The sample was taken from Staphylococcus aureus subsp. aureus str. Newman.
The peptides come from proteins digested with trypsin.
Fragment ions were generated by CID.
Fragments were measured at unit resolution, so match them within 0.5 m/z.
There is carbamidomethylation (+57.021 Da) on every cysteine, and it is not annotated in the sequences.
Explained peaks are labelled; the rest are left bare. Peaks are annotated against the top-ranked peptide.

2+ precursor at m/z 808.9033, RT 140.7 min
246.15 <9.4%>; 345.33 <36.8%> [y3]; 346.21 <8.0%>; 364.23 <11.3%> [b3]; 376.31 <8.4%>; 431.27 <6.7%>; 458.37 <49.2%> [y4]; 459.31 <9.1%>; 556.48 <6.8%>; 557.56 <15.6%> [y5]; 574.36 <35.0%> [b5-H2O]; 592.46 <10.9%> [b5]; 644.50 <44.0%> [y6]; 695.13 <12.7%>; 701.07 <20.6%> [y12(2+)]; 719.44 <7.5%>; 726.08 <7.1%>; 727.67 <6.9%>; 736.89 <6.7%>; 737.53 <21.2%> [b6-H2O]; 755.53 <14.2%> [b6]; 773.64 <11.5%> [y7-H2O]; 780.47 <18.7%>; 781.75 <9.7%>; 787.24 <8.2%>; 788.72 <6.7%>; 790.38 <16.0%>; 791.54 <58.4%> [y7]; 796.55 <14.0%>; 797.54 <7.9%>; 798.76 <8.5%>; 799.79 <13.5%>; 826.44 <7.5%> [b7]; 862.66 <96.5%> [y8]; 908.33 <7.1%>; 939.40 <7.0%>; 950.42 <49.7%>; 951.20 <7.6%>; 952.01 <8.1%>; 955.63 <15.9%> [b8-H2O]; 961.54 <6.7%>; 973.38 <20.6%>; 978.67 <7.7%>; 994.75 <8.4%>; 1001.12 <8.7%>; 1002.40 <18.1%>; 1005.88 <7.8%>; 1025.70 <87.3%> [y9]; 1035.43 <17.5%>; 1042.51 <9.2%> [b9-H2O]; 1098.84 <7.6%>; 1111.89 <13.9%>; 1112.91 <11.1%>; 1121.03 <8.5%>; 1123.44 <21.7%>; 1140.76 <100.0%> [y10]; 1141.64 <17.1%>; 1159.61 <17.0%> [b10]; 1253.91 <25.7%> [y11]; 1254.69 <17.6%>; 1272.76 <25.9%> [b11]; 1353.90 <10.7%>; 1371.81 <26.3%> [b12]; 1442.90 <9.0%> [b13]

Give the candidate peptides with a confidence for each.
1. ESFLDYAM[+15.9949]SVIVAR 99%